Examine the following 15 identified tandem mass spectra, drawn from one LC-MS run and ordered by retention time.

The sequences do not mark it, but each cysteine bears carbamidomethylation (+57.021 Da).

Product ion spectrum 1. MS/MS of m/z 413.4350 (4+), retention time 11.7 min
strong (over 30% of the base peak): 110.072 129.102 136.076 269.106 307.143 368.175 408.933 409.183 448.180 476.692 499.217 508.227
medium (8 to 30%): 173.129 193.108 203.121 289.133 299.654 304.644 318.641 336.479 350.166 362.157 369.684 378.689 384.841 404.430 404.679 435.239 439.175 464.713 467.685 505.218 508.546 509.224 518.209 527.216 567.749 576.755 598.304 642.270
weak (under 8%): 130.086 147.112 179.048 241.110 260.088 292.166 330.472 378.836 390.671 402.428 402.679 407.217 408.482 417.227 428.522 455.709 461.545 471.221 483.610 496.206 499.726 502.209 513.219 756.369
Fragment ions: 110.07 H immonium, 408.93 precursor-H2O++++, 508.23 y9++, 409.18 precursor-NH3++++, 499.22 b4, 307.14 y2, 129.10 y1-H2O, 136.08 Y immonium, 476.69 b9++, 368.18 b3, 448.18 b8++, 269.11 b2, 518.21 b10-H2O++, 435.24 y3, 378.69 y6++, 598.30 y4, 318.64 b5++, 576.76 y10++, 369.68 y6-H2O++, 527.22 b10++, 350.17 b3-H2O, 464.71 y8++, 567.75 y10-H2O++, 289.13 y2-H2O, 299.65 y4++, 362.16 b6++, 384.84 y10+++, 467.69 b9-H2O++, 439.18 b8-H2O++, 147.11 y1, 502.21 b13+++, 756.37 y6, 471.22 a4, 390.67 b7++, 417.23 y3-H2O, 461.55 y12+++, 455.71 y8-H2O++, 241.11 a2, 292.17 int YK, 260.09 int SGD, 130.09 y1-NH3, 428.52 y11+++
Candidates, best first:
1. HMVMHSGDGTYKCK | 99%

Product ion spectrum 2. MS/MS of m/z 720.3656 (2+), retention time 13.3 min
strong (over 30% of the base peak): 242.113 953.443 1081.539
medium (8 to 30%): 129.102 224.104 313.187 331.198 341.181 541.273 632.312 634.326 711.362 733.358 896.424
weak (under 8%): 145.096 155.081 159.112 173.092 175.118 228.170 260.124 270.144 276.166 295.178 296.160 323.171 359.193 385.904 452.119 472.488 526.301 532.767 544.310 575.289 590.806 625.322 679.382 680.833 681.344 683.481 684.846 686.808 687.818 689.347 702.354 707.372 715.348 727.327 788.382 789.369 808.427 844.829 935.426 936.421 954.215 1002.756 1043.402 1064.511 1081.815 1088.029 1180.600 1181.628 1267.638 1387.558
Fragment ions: 953.44 y9, 1081.54 y10, 242.11 b3-H2O, 541.27 y10++, 733.36 y7, 896.42 y8, 341.18 b4-H2O, 632.31 y6, 711.36 precursor-H2O++, 634.33 y12++, 331.20 a4, 260.12 b3, 173.09 b2, 590.81 y11++, 359.19 b4, 544.31 b6, 228.17 int VK, 1267.64 y12, 1180.60 y11, 684.85 y13++, 936.42 y9-NH3, 1064.51 y10-NH3, 145.10 a2, 175.12 y1, 625.32 y12-H2O++, 707.37 b7, 155.08 b2-H2O, 575.29 y5, 679.38 a7, 935.43 y9-H2O, 526.30 b6-H2O, 808.43 b8, 715.35 y7-H2O
Candidates, best first:
1. ATSVKGYTGANQSR | 99%

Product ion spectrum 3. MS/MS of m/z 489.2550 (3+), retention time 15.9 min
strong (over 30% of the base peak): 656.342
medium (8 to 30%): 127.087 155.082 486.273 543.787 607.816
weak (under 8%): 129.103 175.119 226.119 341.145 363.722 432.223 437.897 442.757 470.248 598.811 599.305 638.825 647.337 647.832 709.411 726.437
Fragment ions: 656.34 y12++, 127.09 a2, 486.27 y9++, 155.08 b2, 607.82 y11++, 543.79 y10++, 470.25 y13+++, 647.83 y12-NH3++, 437.90 y12+++, 647.34 y12-H2O++, 599.31 y11-NH3++, 175.12 y1, 709.41 y6-NH3, 226.12 int PQ, 341.15 int PQD, 442.76 y8++, 363.72 y6++, 598.81 y11-H2O++, 726.44 y6
Candidates, best first:
1. GPPQDSSAPLQGRR | 99%

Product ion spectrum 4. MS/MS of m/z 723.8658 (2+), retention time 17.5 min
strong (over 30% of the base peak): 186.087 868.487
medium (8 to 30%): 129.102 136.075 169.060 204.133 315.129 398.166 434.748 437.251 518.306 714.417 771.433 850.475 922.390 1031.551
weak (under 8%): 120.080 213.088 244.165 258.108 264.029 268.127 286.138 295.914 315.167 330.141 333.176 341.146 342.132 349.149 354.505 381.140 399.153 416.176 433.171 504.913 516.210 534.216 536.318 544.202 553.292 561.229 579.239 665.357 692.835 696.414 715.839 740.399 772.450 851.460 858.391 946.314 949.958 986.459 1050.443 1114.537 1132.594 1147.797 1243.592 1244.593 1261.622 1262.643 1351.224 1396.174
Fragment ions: 868.49 y9, 186.09 b2, 129.10 y1-H2O, 398.17 b4-H2O, 714.42 y7, 771.43 y8, 1031.55 y10, 850.48 y9-H2O, 169.06 b2-NH3, 434.75 y9++, 315.13 b3, 136.08 Y immonium, 437.25 int PGPGK, 204.13 y2, 286.14 int VEG, 416.18 b4, 1132.59 y11, 333.18 y3, 1261.62 y12, 315.17 y3-H2O, 851.46 y9-NH3, 268.13 int VEG-H2O, 579.24 b5, 399.15 b4-NH3, 536.32 int PGPGKV, 258.11 int QE, 1114.54 b11, 1243.59 b12, 561.23 b5-H2O
Candidates, best first:
1. GQETYPGPGKVEGK | 99%

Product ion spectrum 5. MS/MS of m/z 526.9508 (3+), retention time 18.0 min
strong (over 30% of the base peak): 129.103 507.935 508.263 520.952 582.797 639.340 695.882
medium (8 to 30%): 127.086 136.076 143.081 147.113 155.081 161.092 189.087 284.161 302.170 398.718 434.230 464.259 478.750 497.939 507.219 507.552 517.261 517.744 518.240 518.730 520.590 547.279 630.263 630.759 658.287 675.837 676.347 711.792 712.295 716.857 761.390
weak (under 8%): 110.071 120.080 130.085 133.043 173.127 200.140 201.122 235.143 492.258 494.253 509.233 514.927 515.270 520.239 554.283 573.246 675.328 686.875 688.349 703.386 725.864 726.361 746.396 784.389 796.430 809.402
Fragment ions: 695.88 y12++, 639.34 y11++, 582.80 y10++, 520.95 precursor-H2O+++, 129.10 y1-H2O, 547.28 y9++, 189.09 b2, 284.16 b3-H2O, 464.26 y12+++, 497.94 y13+++, 161.09 a2, 147.11 y1, 302.17 b3, 478.75 y8++, 686.88 y12-H2O++, 110.07 H immonium, 130.09 y1-NH3
Candidates, best first:
1. STLIAHQRTHTGEK | 99%

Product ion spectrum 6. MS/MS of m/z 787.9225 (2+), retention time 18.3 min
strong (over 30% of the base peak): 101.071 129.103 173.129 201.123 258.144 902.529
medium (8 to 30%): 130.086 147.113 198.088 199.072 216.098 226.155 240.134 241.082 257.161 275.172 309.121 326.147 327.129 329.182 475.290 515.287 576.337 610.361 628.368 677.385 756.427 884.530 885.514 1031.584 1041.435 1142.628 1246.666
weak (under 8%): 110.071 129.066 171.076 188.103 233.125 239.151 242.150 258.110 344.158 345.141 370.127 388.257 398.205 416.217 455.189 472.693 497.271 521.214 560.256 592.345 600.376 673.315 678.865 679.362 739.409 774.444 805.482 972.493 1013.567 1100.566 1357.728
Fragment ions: 173.13 a2, 902.53 y8, 101.07 Q immonium, 201.12 b2, 258.14 y2-NH3, 129.10 y1-H2O, 628.37 int PKTTSL, 226.16 int PK, 329.18 b3, 216.10 int QS, 257.16 y2-H2O, 1246.67 y11, 147.11 y1, 677.39 y6, 130.09 y1-NH3, 576.34 y5, 327.13 int SQE-H2O, 198.09 int QS-H2O, 1031.58 y9, 275.17 y2, 515.29 int PKTTS, 326.15 int QSQ-H2O, 885.51 y8-NH3, 884.53 y8-H2O, 475.29 y4, 242.15 int IQ, 679.36 y12-NH3++, 258.11 int QE, 1100.57 b10, 416.22 b4, 1013.57 y9-H2O, 344.16 int QSQ, 678.87 y12-H2O++, 388.26 y3, 345.14 int SQE, 188.10 int QS-CO, 805.48 y7, 398.21 b4-H2O, 673.32 b6
Candidates, best first:
1. SIQSQEPKTTSLQK | 99%

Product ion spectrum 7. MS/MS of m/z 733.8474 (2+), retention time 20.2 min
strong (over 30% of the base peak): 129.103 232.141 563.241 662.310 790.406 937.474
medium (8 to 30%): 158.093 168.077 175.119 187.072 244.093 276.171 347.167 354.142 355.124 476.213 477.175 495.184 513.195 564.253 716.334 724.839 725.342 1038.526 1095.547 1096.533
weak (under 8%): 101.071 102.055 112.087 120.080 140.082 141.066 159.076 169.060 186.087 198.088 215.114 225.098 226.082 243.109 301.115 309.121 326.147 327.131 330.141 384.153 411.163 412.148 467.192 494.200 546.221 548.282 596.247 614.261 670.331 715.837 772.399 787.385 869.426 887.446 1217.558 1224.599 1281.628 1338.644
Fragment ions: 232.14 y2, 662.31 y6, 563.24 y5, 790.41 y7, 937.47 y8, 725.34 precursor-NH3++, 724.84 precursor-H2O++, 1095.55 y10, 347.17 y3, 187.07 int GE, 244.09 int GGE, 276.17 int FK, 158.09 a2, 168.08 b2-H2O, 513.20 b6-NH3, 354.14 b4-H2O, 175.12 y1, 1038.53 y9, 476.21 y4, 355.12 b4-NH3, 120.08 F immonium, 1281.63 y12, 1338.64 y13, 169.06 b2-NH3, 226.08 b3-NH3, 186.09 b2, 102.06 E immonium, 548.28 y10++, 412.15 b5-NH3, 215.11 a3, 225.10 b3-H2O, 159.08 int GT, 101.07 a1, 411.16 b5-H2O, 112.09 R-NH3 immonium, 141.07 int GT-H2O, 1224.60 y11, 787.39 b8-H2O, 1217.56 b12-H2O, 772.40 y7-H2O, 243.11 b3, 301.12 int GGEG, 330.14 y3-NH3, 546.22 y5-NH3
Candidates, best first:
1. QGGEGTFKVSEDGR | 99%

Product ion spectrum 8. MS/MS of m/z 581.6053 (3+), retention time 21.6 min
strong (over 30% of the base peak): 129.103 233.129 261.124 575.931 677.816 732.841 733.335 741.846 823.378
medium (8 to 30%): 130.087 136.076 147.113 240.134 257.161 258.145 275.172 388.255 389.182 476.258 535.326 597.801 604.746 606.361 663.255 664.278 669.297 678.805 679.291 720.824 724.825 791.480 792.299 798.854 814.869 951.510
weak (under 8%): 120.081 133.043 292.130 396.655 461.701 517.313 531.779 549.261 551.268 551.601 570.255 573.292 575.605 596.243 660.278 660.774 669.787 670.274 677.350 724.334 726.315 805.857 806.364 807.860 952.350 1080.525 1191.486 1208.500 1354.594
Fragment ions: 823.38 y13++, 741.85 y12++, 233.13 a2, 733.34 y12-NH3++, 677.82 y11++, 261.12 b2, 575.93 precursor-NH3+++, 732.84 y12-H2O++, 129.10 y1-H2O, 147.11 y1, 606.36 y5, 389.18 b3, 275.17 y2, 476.26 y8++, 258.15 y2-NH3, 791.48 y7, 792.30 b6, 604.75 b10++, 535.33 y4, 130.09 y1-NH3, 597.80 y10++, 951.51 y8, 669.30 y11-NH3++, 388.26 y3, 257.16 y2-H2O, 798.85 b13++, 814.87 y13-NH3++, 136.08 Y immonium, 663.26 b5, 292.13 int YQ, 133.04 C(cam) immonium, 120.08 F immonium, 575.61 precursor-H2O+++, 517.31 y4-H2O, 726.32 b12-NH3++, 531.78 y9-H2O++
Candidates, best first:
1. PYQCNECGKAFIQK | 99%

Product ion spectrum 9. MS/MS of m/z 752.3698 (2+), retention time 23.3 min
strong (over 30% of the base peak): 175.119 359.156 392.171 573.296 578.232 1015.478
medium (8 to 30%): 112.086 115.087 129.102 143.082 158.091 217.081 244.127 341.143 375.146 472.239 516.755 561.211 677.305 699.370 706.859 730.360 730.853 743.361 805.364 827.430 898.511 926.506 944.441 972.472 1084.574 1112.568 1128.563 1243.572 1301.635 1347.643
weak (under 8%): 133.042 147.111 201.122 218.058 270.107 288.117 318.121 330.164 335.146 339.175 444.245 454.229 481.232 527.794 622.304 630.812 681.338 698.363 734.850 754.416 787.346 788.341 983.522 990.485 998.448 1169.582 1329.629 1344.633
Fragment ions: 573.30 y10++, 1015.48 y9-NH3, 392.17 y3, 578.23 y5, 175.12 y1, 359.16 b4, 805.36 y7, 143.08 b2, 677.31 y6, 1112.57 b11, 944.44 y8-NH3, 743.36 precursor-H2O++, 115.09 a2, 1243.57 y11-NH3, 341.14 b4-H2O, 699.37 b7, 375.15 y3-NH3, 1128.56 y10-NH3, 1084.57 a11, 898.51 a9, 158.09 y1-NH3, 472.24 b5, 516.76 y9++, 827.43 b8, 926.51 b9, 244.13 b3, 217.08 int TD, 112.09 R-NH3 immonium, 561.21 y5-NH3, 318.12 y2-NH3, 630.81 y11++, 788.34 y7-NH3, 1169.58 b12, 133.04 C(cam) immonium, 444.25 a5, 1344.63 y12-NH3, 288.12 int ATD, 218.06 int GC, 622.30 y11-NH3++, 335.15 y2, 787.35 y7-H2O, 481.23 y8++, 330.16 int TDI, 681.34 y12++, 1329.63 b13, 983.52 b10, 270.11 int ATD-H2O, 454.23 b5-H2O
Candidates, best first:
1. AATDIARQVGEGCR | 99%

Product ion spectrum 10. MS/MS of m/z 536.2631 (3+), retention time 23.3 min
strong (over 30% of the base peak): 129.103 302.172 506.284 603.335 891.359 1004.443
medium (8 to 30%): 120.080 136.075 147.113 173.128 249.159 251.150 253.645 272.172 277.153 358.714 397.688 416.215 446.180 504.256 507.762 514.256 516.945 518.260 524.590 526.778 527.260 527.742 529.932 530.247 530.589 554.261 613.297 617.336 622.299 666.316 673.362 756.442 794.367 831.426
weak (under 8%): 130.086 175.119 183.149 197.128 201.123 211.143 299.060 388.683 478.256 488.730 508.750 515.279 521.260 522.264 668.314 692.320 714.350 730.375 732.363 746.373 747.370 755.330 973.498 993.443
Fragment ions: 302.17 y5++, 891.36 b8, 603.34 y5, 506.28 y4, 1004.44 b9, 530.59 precursor-NH3+++, 446.18 b8++, 358.71 y6++, 272.17 y2, 120.08 F immonium, 253.65 y4++, 175.12 y1, 668.31 b12++, 183.15 int LP-CO, 211.14 int LP
Candidates, best first:
1. NGFRDDADLPPHPR | 90%

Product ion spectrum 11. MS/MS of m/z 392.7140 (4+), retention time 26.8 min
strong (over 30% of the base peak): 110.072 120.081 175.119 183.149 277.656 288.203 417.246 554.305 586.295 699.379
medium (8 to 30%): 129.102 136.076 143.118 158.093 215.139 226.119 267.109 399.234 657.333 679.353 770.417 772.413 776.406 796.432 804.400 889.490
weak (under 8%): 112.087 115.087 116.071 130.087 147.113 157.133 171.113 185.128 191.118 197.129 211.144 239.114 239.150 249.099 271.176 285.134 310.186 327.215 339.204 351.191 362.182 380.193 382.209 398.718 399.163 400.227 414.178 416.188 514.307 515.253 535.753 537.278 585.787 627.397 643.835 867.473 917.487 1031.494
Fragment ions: 120.08 F immonium, 110.07 H immonium, 288.20 y2, 417.25 y3, 277.66 y4++, 554.31 y4, 175.12 y1, 183.15 a2, 679.35 y12++, 267.11 int HE, 796.43 b8, 158.09 y1-NH3, 399.23 y3-H2O, 143.12 int AV-CO, 772.41 y6, 211.14 b2, 239.11 int HE-CO, 271.18 y2-NH3, 285.13 int FH, 112.09 R-NH3 immonium, 537.28 y4-NH3, 585.79 y10-NH3++, 157.13 int IA-CO, 362.18 int HEI-H2O, 327.22 int AVR, 1031.49 y9, 400.23 int VRSG, 185.13 int IA, 249.10 int HE-H2O, 171.11 int AV, 351.19 y5++, 398.72 b8++, 867.47 b9, 380.19 int HEI, 416.19 int RSGD, 643.84 y11++, 414.18 int FHE
Candidates, best first:
1. PIAVRSGDAFHEIR | 99%

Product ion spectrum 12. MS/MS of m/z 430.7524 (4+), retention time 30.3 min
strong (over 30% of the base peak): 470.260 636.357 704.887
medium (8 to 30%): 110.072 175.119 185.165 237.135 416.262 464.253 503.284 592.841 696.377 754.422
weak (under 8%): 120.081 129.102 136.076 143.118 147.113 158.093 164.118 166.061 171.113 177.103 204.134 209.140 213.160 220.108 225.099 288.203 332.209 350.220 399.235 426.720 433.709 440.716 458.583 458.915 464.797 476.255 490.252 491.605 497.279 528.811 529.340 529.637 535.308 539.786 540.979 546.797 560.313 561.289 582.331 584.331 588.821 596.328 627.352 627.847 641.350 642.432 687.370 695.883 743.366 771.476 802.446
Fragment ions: 636.36 y10++, 470.26 y11+++, 704.89 y11++, 185.17 a2, 110.07 H immonium, 416.26 y3, 696.38 y11-NH3++, 592.84 y9++, 237.14 int VH, 503.28 y12+++, 175.12 y1, 754.42 y12++, 627.85 y10-NH3++, 213.16 b2, 540.98 y13+++, 539.79 b9++, 288.20 y2, 695.88 y11-H2O++, 627.35 y10-H2O++, 350.22 int LVH, 209.14 int VH-CO, 399.24 y3-NH3, 596.33 b10++, 225.10 int HS, 584.33 y9-NH3++, 528.81 y8++, 771.48 y6, 158.09 y1-NH3, 642.43 y5, 802.45 y13-NH3++
Candidates, best first:
1. VLVHSQERELIQLR | 99%

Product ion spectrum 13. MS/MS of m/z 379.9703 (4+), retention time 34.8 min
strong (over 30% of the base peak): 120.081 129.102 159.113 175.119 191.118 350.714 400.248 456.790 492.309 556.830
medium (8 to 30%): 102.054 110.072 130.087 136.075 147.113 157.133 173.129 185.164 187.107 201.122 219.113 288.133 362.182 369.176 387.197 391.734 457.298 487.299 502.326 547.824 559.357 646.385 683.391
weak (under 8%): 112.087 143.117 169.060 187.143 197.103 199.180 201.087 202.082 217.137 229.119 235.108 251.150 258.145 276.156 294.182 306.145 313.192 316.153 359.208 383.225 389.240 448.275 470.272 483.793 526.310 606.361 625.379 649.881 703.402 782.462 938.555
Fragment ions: 400.25 y7++, 120.08 F immonium, 556.83 y10++, 350.71 y6++, 175.12 y1, 159.11 int SV-CO, 492.31 y9++, 191.12 a2, 456.79 y8++, 487.30 y4, 288.13 b3-H2O, 683.39 y6-NH3, 547.82 y10-H2O++, 187.11 int SV, 219.11 b2, 102.05 E immonium, 391.73 y7-NH3++, 201.12 int VE-CO, 782.46 y7-NH3, 606.36 y11++, 649.88 y12++, 306.15 b3, 235.11 int FS, 483.79 y9-NH3++, 448.28 y8-NH3++, 470.27 y4-NH3, 201.09 int EA, 229.12 int VE, 112.09 R-NH3 immonium
Candidates, best first:
1. AFSVEALVGRPSKR | 99%

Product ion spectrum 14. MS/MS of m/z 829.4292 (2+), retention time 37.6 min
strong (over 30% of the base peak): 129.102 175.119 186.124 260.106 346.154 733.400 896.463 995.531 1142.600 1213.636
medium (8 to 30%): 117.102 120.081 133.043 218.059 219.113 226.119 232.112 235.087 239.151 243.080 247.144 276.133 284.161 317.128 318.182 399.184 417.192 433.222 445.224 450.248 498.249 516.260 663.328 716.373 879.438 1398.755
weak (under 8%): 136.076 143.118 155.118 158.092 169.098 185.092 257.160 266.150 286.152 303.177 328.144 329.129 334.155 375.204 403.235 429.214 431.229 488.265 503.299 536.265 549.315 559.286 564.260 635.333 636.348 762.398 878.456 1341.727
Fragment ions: 733.40 y6, 896.46 y7, 1213.64 y10, 1142.60 y9, 995.53 y8, 260.11 b2, 186.12 int GK, 175.12 y1, 346.15 int CGK, 516.26 b5, 716.37 y6-NH3, 1398.76 y12, 498.25 b5-H2O, 417.19 int CGKA, 232.11 a2, 318.18 int AFV, 433.22 y3-NH3, 218.06 int CG, 879.44 y7-NH3, 317.13 b3, 663.33 b6, 219.11 int AF, 450.25 y3, 133.04 C(cam) immonium, 247.14 int FV, 284.16 int PSV, 120.08 F immonium, 276.13 int FQ, 445.22 b4, 136.08 Y immonium, 266.15 int PSV-H2O, 488.27 a5, 286.15 y2-NH3, 431.23 int PSVF, 303.18 y2, 559.29 int PSVFQ, 635.33 a6, 1341.73 y11, 636.35 y5, 257.16 int GKA, 549.32 y4, 185.09 int PS, 878.46 y7-H2O, 158.09 y1-NH3, 762.40 b7, 375.20 int VFQ
Candidates, best first:
1. VCGKAFVYPSVFQR | 99%

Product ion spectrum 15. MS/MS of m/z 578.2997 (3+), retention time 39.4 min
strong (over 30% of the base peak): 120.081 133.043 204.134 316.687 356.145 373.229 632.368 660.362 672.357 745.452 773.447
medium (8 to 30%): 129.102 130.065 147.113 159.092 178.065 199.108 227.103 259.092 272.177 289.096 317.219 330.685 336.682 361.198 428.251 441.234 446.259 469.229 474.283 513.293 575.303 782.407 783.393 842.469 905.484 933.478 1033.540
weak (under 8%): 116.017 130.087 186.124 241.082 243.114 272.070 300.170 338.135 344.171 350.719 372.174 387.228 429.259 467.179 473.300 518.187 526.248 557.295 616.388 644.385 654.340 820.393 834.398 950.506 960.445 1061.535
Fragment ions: 672.36 y6, 660.36 b5, 356.15 int PEE, 773.45 b6, 745.45 a6, 133.04 C(cam) immonium, 120.08 F immonium, 632.37 a5, 204.13 y2, 317.22 y3, 227.10 int PE, 361.20 b3, 446.26 y4, 783.39 y7-NH3, 469.23 int PEEL, 129.10 y1-H2O, 336.68 y6++, 289.10 int CQ, 474.28 b4, 159.09 W immonium, 575.30 y5, 330.69 b5++, 259.09 int EE, 513.29 int GRIW, 428.25 y4-H2O, 199.11 int PE-CO, 933.48 b7, 147.11 y1, 782.41 y7-H2O, 1033.54 a8, 905.48 a7, 272.18 int IW-CO, 338.14 int PEE-H2O, 960.45 y8, 186.12 y2-H2O, 344.17 b3-NH3, 557.30 y5-H2O, 1061.54 b8, 130.09 y1-NH3, 241.08 int EE-H2O, 300.17 int IW, 387.23 b6++, 526.25 int PEELG, 372.17 int EEL
Candidates, best first:
1. FGRIWICQPEELGK | 99%

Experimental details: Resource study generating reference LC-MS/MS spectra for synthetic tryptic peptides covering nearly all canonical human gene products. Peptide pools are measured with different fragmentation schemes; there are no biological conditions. Conditions of this sample: run type: standard. For these spectra the fragmentation method was HCD. No biological sample was used; the peptides were synthesised.